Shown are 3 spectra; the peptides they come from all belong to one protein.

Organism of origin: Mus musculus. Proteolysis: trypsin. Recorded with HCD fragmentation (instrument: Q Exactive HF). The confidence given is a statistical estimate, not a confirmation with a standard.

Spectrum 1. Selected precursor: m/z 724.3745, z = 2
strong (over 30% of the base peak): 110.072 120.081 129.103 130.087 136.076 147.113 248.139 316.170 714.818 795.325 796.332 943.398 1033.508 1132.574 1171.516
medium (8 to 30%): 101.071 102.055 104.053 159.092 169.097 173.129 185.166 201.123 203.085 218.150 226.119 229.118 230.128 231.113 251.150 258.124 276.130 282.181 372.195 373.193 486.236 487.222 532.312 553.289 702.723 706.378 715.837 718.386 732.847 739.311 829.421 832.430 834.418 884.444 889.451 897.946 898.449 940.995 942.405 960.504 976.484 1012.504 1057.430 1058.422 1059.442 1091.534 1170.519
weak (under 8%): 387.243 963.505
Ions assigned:
  147.113 y1
  218.150 y2
  532.312 y6
  718.386 y7
  832.430 y8
  889.451 y9
  976.484 y10
  1033.508 y11
  1132.574 y12
  203.085 b2
  316.170 b3
  129.103 y1-H2O
  130.087 y1-NH3
  201.123 y2-NH3
  373.193 internal CIVG
  159.092 imm(W)
Peptide matches:
* VCIVGSGNWGSAVAK - 99%

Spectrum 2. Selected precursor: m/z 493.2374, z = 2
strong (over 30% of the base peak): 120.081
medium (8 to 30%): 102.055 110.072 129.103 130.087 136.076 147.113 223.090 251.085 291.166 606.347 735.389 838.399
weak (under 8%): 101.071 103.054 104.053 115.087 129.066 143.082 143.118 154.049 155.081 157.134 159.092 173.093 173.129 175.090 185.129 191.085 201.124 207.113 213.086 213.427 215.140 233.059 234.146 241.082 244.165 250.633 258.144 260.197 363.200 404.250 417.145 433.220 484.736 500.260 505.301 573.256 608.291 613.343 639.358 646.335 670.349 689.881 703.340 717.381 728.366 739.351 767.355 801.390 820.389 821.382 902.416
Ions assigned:
  147.113 y1
  234.146 y2
  291.166 y3
  404.250 y4
  505.301 y5
  606.347 y6
  735.389 y7
  838.399 y8
  251.085 b2
  129.103 y1-H2O
  130.087 y1-NH3
  717.381 y7-H2O
  820.389 y8-H2O
  223.090 a2
  215.140 internal TI
  233.059 internal CE
  258.144 internal IGS
  102.055 imm(E)
  120.081 imm(F)
Peptide matches:
* FCETTIGSK - 99%

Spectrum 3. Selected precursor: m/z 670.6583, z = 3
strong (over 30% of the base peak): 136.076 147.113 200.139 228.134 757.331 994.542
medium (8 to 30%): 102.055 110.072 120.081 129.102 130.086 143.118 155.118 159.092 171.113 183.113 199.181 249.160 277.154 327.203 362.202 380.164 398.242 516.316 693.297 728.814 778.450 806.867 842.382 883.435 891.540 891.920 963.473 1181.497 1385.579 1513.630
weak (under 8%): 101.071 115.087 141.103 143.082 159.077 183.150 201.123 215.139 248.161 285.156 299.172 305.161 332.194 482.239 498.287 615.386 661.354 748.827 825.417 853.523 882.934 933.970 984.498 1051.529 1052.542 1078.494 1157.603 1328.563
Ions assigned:
  147.113 y1
  248.161 y2
  362.202 y3
  963.473 y9
  482.239 y9^2
  1078.494 y10
  1181.497 y11
  1328.563 y12
  1385.579 y13
  693.297 y13^2
  728.814 y14^2
  1513.630 y15
  757.331 y15^2
  806.867 y16^2
  842.382 y17^2
  891.920 y18^2
  228.134 b2
  327.203 b3
  398.242 b4
  129.102 y1-H2O
  130.086 y1-NH3
  748.827 y15-NH3^2
  200.139 a2
  143.118 internal VA-CO
  171.113 internal VA
  285.156 internal VGAG
  299.172 internal AVGA
  120.081 imm(F)
Peptide matches:
* NIVAVGAGFCDGLRCGDNTK - 99%

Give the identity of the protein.
Glycerol-3-phosphate dehydrogenase 1-like protein (Gpd1l, Q3ULJ0).

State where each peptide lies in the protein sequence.
VCIVGSGNWGSAVAK (8-22), FCETTIGSK (163-171), NIVAVGAGFCDGLRCGDNTK (207-226).

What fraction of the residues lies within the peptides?
Covered residues: 44/351 (13%).